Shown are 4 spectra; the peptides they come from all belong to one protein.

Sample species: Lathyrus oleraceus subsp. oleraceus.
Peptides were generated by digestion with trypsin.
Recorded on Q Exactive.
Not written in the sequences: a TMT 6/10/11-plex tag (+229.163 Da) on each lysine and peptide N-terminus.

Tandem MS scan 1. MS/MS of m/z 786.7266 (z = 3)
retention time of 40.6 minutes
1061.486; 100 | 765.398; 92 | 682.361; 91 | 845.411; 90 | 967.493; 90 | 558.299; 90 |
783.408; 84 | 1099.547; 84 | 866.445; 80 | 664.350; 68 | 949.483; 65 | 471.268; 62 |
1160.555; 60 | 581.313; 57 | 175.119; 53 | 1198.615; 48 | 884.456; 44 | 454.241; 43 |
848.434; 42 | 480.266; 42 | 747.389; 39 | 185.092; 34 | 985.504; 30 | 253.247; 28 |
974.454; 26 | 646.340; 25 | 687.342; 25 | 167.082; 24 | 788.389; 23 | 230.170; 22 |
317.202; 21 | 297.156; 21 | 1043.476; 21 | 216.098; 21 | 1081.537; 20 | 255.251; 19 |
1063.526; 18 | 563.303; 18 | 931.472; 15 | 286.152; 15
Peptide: SYTTTTTNVVSEGTESPAQR
P(correct): 0.99
Ion assignments:
1061.486; 100 = y10 | 765.398; 92 = b5-H2O | 682.361; 91 = b4 | 845.411; 90 = y8 | 967.493; 90 = b7-H2O | 558.299; 90 = y5 |
783.408; 84 = b5 | 1099.547; 84 = b8 | 866.445; 80 = b6-H2O | 664.350; 68 = b4-H2O | 949.483; 65 = ? | 471.268; 62 = y4 |
1160.555; 60 = y11 | 581.313; 57 = b3 | 175.119; 53 = y1 | 1198.615; 48 = b9 | 884.456; 44 = b6 | 454.241; 43 = y4-NH3 |
848.434; 42 = ? | 480.266; 42 = b2 | 747.389; 39 = ? | 185.092; 34 = internal-SP | 985.504; 30 = b7 | 253.247; 28 = ? |
974.454; 26 = y9 | 646.340; 25 = ? | 687.342; 25 = y6 | 167.082; 24 = internal-SP-H2O | 788.389; 23 = y7 | 230.170; 22 = tag ion |
317.202; 21 = b1 | 297.156; 21 = internal-PAQ | 1043.476; 21 = y10-H2O | 216.098; 21 = internal-TN | 1081.537; 20 = b8-H2O | 255.251; 19 = ? |
1063.526; 18 = ? | 563.303; 18 = b3-H2O | 931.472; 15 = ? | 286.152; 15 = y2-NH3

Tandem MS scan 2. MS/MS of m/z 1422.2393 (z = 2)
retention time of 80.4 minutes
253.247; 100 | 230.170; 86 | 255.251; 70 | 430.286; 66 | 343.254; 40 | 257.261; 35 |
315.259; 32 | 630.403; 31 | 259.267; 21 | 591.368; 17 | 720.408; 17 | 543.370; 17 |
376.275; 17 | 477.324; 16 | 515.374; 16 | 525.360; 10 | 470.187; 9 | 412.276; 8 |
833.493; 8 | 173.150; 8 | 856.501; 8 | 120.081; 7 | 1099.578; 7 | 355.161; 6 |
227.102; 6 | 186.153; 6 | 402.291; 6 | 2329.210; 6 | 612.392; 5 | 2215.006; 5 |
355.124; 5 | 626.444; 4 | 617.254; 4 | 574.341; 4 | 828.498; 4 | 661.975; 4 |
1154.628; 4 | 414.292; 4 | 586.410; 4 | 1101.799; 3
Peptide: ISISPEQDFTNIDSSFIENTK
P(correct): 0.99
Ion assignments:
253.247; 100 = ? | 230.170; 86 = tag ion | 255.251; 70 = ? | 430.286; 66 = b2 | 343.254; 40 = b1 | 257.261; 35 = ? |
315.259; 32 = a1 | 630.403; 31 = b4 | 259.267; 21 = ? | 591.368; 17 = y3 | 720.408; 17 = y4 | 543.370; 17 = b3 |
376.275; 17 = y1 | 477.324; 16 = y2 | 515.374; 16 = a3 | 525.360; 10 = b3-H2O | 470.187; 9 = internal-PEQD | 412.276; 8 = b2-H2O |
833.493; 8 = y5 | 173.150; 8 = ? | 856.501; 8 = b6 | 120.081; 7 = immonium F | 1099.578; 7 = b8 | 355.161; 6 = internal-PEQ |
227.102; 6 = internal-PE | 186.153; 6 = ? | 402.291; 6 = a2 | 2329.210; 6 = ? | 612.392; 5 = b4-H2O | 2215.006; 5 = ? |
355.124; 5 = ? | 626.444; 4 = ? | 617.254; 4 = internal-PEQDF | 574.341; 4 = y3-NH3 | 828.498; 4 = a6 | 661.975; 4 = ? |
1154.628; 4 = y8 | 414.292; 4 = ? | 586.410; 4 = ? | 1101.799; 3 = ?

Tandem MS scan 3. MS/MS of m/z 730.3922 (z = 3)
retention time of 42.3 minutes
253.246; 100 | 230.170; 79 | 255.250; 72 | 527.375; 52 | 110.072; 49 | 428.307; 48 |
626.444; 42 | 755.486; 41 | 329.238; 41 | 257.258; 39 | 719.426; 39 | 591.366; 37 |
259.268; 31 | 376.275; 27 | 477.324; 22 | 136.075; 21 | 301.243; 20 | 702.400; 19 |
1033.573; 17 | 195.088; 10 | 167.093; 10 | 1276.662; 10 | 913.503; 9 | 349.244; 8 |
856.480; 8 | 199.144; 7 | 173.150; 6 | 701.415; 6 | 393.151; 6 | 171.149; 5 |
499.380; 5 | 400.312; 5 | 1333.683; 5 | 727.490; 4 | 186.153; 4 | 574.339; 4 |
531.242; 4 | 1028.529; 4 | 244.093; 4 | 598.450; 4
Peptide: VVVVEYDQDGHQNTK
P(correct): 0.99
Ion assignments:
253.246; 100 = ? | 230.170; 79 = tag ion | 255.250; 72 = ? | 527.375; 52 = b3 | 110.072; 49 = immonium H | 428.307; 48 = b2 |
626.444; 42 = b4 | 755.486; 41 = b5 | 329.238; 41 = b1 | 257.258; 39 = ? | 719.426; 39 = y4 | 591.366; 37 = y3 |
259.268; 31 = ? | 376.275; 27 = y1 | 477.324; 22 = y2 | 136.075; 21 = immonium Y | 301.243; 20 = a1 | 702.400; 19 = y4-NH3 |
1033.573; 17 = b7 | 195.088; 10 = internal-GH | 167.093; 10 = internal-GH-CO | 1276.662; 10 = b9 | 913.503; 9 = y6 | 349.244; 8 = ? |
856.480; 8 = y5 | 199.144; 7 = internal-VV | 173.150; 6 = ? | 701.415; 6 = y4-H2O | 393.151; 6 = ? | 171.149; 5 = internal-VV-CO |
499.380; 5 = a3 | 400.312; 5 = a2 | 1333.683; 5 = b10 | 727.490; 4 = a5 | 186.153; 4 = ? | 574.339; 4 = y3-NH3 |
531.242; 4 = ? | 1028.529; 4 = y7 | 244.093; 4 = internal-DQ | 598.450; 4 = a4

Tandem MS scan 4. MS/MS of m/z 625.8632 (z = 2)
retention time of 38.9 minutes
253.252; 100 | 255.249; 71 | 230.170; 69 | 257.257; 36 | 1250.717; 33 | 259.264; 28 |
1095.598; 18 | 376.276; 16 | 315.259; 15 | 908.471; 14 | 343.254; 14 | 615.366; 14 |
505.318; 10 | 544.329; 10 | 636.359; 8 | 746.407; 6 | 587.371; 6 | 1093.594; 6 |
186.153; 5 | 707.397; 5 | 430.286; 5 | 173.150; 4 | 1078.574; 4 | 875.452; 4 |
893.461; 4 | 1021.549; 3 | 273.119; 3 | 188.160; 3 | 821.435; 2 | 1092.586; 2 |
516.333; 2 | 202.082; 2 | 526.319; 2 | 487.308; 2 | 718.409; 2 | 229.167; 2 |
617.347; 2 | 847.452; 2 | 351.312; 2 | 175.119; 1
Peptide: ISNAMEK
P(correct): 0.99
Ion assignments:
253.252; 100 = ? | 255.249; 71 = ? | 230.170; 69 = tag ion | 257.257; 36 = ? | 1250.717; 33 = precursor | 259.264; 28 = ? |
1095.598; 18 = ? | 376.276; 16 = y1 | 315.259; 15 = a1 | 908.471; 14 = y6 | 343.254; 14 = b1 | 615.366; 14 = b4 |
505.318; 10 = y2 | 544.329; 10 = b3 | 636.359; 8 = y3 | 746.407; 6 = b5 | 587.371; 6 = a4 | 1093.594; 6 = ? |
186.153; 5 = ? | 707.397; 5 = y4 | 430.286; 5 = b2 | 173.150; 4 = ? | 1078.574; 4 = ? | 875.452; 4 = b6 |
893.461; 4 = ? | 1021.549; 3 = ? | 273.119; 3 = internal-SNA | 188.160; 3 = ? | 821.435; 2 = y5 | 1092.586; 2 = ? |
516.333; 2 = a3 | 202.082; 2 = ? | 526.319; 2 = b3-H2O | 487.308; 2 = y2-H2O | 718.409; 2 = a5 | 229.167; 2 = ? |
617.347; 2 = precursor-NH3(2+) | 847.452; 2 = a6 | 351.312; 2 = ? | 175.119; 1 = ?

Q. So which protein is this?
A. TMEM205-like domain-containing protein (KIW84_074683, A0A9D4ZYX6, Pisum sativum).

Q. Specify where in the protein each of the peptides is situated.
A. VVVVEYDQDGHQNTK (131-145), ISISPEQDFTNIDSSFIENTK (146-166), ISNAMEK (219-225), SYTTTTTNVVSEGTESPAQR (470-489).

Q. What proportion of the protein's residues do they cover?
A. Residue count: 63 covered of 539 total (12%).